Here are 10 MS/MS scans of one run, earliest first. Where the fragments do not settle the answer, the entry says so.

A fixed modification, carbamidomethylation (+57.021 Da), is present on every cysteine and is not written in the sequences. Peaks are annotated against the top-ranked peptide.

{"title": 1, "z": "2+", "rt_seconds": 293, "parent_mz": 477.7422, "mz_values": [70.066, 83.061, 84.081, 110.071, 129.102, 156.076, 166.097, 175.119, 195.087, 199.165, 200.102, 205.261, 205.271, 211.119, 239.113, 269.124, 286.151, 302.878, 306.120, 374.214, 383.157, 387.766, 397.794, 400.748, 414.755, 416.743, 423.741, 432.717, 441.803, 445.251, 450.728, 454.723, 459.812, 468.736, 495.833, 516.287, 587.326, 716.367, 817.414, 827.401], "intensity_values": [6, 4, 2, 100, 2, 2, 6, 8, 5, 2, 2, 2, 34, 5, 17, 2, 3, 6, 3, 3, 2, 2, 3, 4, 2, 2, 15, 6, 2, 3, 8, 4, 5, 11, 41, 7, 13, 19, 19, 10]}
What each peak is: 110.071 -> Imm-H, 175.119 -> y1, 200.102 -> int. AQ, 211.119 -> a2, 239.113 -> b2, 286.151 -> y2-NH3, 374.214 -> y3, 445.251 -> y4, 468.736 -> prec-H2O++, 516.287 -> y5, 587.326 -> y6, 716.367 -> y7, 817.414 -> y8
Leading candidate: HTEAAAAQR
Confidence in the match: confident, 99%
Precursor mass error: +2.0 ppm; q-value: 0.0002

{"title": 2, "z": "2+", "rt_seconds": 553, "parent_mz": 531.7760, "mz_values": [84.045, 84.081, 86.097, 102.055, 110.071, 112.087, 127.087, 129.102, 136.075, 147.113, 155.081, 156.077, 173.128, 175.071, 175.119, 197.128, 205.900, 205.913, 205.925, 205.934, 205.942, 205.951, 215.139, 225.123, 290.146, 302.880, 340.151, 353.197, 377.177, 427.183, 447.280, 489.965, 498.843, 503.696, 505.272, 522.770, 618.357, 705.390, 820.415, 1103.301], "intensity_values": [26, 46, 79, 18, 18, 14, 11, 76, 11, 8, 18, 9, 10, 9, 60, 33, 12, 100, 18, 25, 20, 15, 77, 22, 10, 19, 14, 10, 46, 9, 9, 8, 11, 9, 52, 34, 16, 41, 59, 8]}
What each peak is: 84.045 -> Imm-E-H2O, 84.081 -> Imm-K-NH3, 86.097 -> Imm-L/I, 102.055 -> a1, 112.087 -> Imm-R-NH3, 175.119 -> y1, 215.139 -> a2, 225.123 -> b2-H2O, 290.146 -> y2, 340.151 -> b3-H2O, 353.197 -> y6++, 377.177 -> y3, 427.183 -> b4-H2O, 505.272 -> y4, 522.770 -> prec-H2O++, 618.357 -> y5, 705.390 -> y6, 820.415 -> y7
Leading candidate: ELDSLKSDR
Confidence in the match: confident, 99%
Precursor mass error: +2.0 ppm; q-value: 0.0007

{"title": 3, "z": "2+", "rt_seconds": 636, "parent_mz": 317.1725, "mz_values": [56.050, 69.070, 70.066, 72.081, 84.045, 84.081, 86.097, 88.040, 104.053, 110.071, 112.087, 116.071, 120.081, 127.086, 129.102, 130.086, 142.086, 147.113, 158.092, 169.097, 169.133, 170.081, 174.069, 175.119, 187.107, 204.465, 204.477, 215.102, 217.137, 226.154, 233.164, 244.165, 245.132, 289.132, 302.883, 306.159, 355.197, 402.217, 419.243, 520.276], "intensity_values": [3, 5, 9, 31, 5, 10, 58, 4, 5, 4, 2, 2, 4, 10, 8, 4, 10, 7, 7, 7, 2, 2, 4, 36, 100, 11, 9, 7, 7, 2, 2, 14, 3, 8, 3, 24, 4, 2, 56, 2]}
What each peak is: none made
Leading candidate: unassigned

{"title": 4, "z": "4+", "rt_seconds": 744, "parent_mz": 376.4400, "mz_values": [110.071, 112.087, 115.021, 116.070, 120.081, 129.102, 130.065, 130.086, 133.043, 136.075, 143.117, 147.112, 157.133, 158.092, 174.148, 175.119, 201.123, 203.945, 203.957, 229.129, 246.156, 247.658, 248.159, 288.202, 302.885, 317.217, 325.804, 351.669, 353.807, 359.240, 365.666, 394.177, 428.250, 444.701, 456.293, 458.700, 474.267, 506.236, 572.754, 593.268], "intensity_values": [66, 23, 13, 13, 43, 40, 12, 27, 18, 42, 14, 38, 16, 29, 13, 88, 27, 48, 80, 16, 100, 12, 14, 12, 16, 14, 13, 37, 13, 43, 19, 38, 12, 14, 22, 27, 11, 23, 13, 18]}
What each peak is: 110.071 -> Imm-H, 112.087 -> Imm-R-NH3, 136.075 -> Imm-Y, 158.092 -> y1-NH3, 175.119 -> y1, 229.129 -> y2-NH3, 246.156 -> y2, 359.240 -> y3, 365.666 -> b6++, 394.177 -> b7++, 458.700 -> b8++, 474.267 -> y4, 506.236 -> b4, 572.754 -> b10++, 593.268 -> b5
Leading candidate: YRADSHGELDLAR
Confidence in the match: confident, 99%
Precursor mass error: +2.4 ppm; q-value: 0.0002

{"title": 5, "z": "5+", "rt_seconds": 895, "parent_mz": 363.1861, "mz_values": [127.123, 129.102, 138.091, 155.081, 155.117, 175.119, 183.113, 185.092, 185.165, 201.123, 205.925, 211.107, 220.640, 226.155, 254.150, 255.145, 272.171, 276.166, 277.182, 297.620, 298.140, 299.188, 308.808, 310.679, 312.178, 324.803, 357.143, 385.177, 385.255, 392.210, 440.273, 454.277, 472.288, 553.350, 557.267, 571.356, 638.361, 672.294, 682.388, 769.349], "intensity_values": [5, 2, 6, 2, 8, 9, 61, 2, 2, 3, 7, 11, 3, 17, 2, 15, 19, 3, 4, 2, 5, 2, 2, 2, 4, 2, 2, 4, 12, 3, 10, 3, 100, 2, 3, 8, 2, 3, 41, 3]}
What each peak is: 129.102 -> y1-H2O, 220.640 -> y3++, 277.182 -> y4++, 392.210 -> y6++, 440.273 -> y3
Leading candidate: IPDGERVDFDDIHRK
Confidence in the match: tentative, 60%

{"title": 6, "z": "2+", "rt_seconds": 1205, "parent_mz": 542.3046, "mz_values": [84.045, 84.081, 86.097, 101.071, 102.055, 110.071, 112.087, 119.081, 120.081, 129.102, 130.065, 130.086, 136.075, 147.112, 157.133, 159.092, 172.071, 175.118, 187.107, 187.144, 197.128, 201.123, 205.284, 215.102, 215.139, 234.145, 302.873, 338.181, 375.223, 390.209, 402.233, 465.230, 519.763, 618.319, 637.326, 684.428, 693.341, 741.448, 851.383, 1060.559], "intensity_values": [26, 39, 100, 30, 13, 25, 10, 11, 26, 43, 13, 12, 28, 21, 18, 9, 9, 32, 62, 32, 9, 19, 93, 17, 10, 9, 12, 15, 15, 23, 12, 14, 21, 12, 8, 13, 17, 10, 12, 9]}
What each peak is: 84.045 -> Imm-Q-NH3, 84.081 -> Imm-K-NH3, 86.097 -> Imm-L/I, 101.071 -> Imm-Q, 129.102 -> y1-H2O, 130.086 -> y1-NH3, 147.112 -> y1, 187.107 -> a2, 215.102 -> b2, 375.223 -> y3, 684.428 -> y6, 741.448 -> y7
Leading candidate: DVQGPLVLDK
Confidence in the match: fairly confident, 90%
Precursor mass error: -2.3 ppm; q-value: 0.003

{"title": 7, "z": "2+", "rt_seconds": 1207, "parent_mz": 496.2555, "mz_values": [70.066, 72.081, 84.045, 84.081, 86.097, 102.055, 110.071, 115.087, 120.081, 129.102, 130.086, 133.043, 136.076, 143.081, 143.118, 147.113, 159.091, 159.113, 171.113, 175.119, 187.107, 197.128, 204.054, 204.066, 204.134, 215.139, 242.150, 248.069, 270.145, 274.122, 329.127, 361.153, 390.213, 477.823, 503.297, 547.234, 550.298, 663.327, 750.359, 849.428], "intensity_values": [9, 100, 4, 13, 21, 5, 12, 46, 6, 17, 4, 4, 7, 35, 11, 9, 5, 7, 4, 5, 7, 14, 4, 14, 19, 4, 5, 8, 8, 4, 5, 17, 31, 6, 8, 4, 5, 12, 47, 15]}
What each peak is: 72.081 -> Imm-V, 84.081 -> Imm-K-NH3, 86.097 -> Imm-L/I, 115.087 -> a2, 129.102 -> y1-H2O, 130.086 -> y1-NH3, 133.043 -> Imm-C(cam), 143.081 -> b2, 143.118 -> int. AV-CO, 147.113 -> y1, 159.091 -> Imm-W, 171.113 -> int. AV, 187.107 -> y2-NH3, 204.134 -> y2, 242.150 -> b3, 248.069 -> int. SC, 274.122 -> int. CL, 361.153 -> int. SCL, 390.213 -> y3, 503.297 -> y4, 547.234 -> int. SCLW, 663.327 -> y5, 750.359 -> y6, 849.428 -> y7
Leading candidate: AAVSCLWGK
Confidence in the match: confident, 99%
Precursor mass error: +0.8 ppm; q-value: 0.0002

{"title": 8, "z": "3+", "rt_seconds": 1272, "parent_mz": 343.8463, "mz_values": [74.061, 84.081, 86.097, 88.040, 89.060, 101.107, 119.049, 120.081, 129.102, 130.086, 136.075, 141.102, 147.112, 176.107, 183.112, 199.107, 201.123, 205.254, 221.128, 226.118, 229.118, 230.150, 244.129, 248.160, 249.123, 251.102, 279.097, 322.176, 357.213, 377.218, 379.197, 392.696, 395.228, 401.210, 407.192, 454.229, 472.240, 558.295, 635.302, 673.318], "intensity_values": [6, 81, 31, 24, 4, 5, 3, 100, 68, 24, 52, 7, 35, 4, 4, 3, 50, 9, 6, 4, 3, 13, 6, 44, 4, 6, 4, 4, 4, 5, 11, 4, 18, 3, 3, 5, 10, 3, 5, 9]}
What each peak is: 74.061 -> y1++, 84.081 -> Imm-K-NH3, 86.097 -> Imm-L/I, 88.040 -> a1, 101.107 -> Imm-K, 120.081 -> Imm-F, 129.102 -> y1-H2O, 130.086 -> y1-NH3, 136.075 -> Imm-Y, 147.112 -> y1, 201.123 -> a2, 221.128 -> int. FT-CO, 229.118 -> b2, 230.150 -> y2-H2O, 244.129 -> int. KD, 248.160 -> y2, 249.123 -> int. FT, 251.102 -> int. DY-CO, 279.097 -> int. DY, 357.213 -> b3, 377.218 -> y3-H2O, 392.696 -> y6-NH3++, 395.228 -> y3, 401.210 -> y6++, 407.192 -> int. KDY, 454.229 -> b4-H2O, 472.240 -> b4, 558.295 -> y4, 635.302 -> b5, 673.318 -> y5
Leading candidate: DLKDYFTK
Confidence in the match: confident, 99%
Precursor mass error: -0.8 ppm; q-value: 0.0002

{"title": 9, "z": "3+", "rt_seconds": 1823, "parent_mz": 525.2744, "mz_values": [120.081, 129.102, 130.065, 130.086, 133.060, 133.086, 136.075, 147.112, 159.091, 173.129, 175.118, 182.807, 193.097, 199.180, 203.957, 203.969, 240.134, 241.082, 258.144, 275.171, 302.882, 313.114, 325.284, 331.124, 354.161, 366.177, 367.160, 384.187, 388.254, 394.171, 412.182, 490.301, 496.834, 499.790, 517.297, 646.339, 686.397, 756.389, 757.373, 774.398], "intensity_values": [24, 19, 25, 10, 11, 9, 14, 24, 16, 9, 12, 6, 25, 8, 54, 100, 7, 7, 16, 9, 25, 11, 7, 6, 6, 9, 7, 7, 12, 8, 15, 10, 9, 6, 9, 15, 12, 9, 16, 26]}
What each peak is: 129.102 -> y1-H2O, 130.086 -> y1-NH3, 147.112 -> y1, 258.144 -> y2-NH3, 275.171 -> y2, 313.114 -> b3-H2O, 331.124 -> b3, 388.254 -> y3, 412.182 -> b4-H2O, 517.297 -> y4, 646.339 -> y5, 756.389 -> y6-H2O, 757.373 -> y6-NH3, 774.398 -> y6
Leading candidate: ENSVLGSIQEELQK
Confidence in the match: confident, 99%
Precursor mass error: +1.2 ppm; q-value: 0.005

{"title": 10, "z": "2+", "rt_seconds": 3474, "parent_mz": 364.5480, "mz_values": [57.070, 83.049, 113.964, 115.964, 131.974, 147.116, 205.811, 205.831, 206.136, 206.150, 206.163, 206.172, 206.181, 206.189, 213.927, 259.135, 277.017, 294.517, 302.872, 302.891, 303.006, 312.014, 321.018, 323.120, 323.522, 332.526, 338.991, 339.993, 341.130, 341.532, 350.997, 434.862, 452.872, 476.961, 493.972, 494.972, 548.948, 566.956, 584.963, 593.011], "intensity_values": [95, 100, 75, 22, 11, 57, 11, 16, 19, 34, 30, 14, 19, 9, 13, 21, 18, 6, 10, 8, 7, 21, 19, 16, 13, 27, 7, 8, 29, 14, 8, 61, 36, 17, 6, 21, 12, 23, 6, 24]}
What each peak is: none made
Leading candidate: no reliable match

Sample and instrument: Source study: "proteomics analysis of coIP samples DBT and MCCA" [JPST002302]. Species: Mus musculus. Digest: trypsin. The fragmentation method was HCD, and the measurements were made on Q Exactive.